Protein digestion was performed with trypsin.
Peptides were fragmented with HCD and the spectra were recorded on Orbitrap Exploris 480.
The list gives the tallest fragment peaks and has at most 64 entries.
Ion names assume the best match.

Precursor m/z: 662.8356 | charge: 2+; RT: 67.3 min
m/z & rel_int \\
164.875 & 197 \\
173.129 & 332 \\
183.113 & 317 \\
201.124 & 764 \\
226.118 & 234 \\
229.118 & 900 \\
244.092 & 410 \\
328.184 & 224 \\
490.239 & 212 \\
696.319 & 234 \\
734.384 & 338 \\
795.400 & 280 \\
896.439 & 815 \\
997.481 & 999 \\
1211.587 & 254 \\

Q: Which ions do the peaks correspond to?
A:
696.319 → y5
795.400 → y6 +V
896.439 → y7 +T
997.481 → y8 +T
1211.587 → y10 +DV
229.118 → b2 +LD
328.184 → b3 +V
490.239 → y8-H2O++
201.124 → a2

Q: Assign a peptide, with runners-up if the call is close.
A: LDVTTVEEYQK (prob. 99%)

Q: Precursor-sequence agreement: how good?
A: The error is +0.6 ppm, given a calculated m/z of 662.8352.